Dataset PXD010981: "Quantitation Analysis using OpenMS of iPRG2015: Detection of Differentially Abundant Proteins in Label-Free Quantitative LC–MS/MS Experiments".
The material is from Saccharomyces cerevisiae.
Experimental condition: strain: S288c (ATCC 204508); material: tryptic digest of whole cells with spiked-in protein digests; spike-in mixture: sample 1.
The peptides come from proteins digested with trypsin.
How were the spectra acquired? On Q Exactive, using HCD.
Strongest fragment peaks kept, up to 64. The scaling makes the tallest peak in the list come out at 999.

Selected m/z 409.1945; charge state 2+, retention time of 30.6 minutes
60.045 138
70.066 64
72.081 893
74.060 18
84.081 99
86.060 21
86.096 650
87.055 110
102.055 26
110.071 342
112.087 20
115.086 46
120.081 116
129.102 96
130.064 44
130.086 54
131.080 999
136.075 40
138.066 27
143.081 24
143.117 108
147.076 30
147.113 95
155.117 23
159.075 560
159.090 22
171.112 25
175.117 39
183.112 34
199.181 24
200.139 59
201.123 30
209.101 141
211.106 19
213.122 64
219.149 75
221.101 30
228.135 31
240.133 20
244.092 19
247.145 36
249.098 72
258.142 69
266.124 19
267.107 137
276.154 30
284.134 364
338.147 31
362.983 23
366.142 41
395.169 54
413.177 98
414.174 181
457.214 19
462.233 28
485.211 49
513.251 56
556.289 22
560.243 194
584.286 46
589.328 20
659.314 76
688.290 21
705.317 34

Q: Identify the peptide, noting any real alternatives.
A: SAVFEHAG
Confidence: 99%

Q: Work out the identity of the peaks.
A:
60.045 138 a_1
70.066 64 none
72.081 893 V immonium
74.060 18 none
84.081 99 none
86.060 21 none
86.096 650 none
87.055 110 none
102.055 26 E immonium
110.071 342 H immonium
112.087 20 none
115.086 46 none
120.081 116 F immonium
129.102 96 none
130.064 44 none
130.086 54 none
131.080 999 a_2
136.075 40 none
138.066 27 none
143.081 24 none
143.117 108 int. AV-28
147.076 30 y_2
147.113 95 none
155.117 23 none
159.075 560 b_2
159.090 22 none
171.112 25 int. AV
175.117 39 none
183.112 34 none
199.181 24 none
200.139 59 none
201.123 30 none
209.101 141 int. HA
211.106 19 none
213.122 64 none
219.149 75 none
221.101 30 none
228.135 31 none
240.133 20 b_3-18
244.092 19 none
247.145 36 none
249.098 72 int. EH-18
258.142 69 b_3
266.124 19 y_3-18
267.107 137 int. EH
276.154 30 none
284.134 364 y_3
338.147 31 none
362.983 23 none
366.142 41 none
395.169 54 y_4-18
413.177 98 y_4
414.174 181 int. FEH
457.214 19 none
462.233 28 none
485.211 49 int. FEHA
513.251 56 none
556.289 22 none
560.243 194 y_5
584.286 46 none
589.328 20 none
659.314 76 y_6
688.290 21 none
705.317 34 none

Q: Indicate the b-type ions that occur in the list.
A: b2 and b3.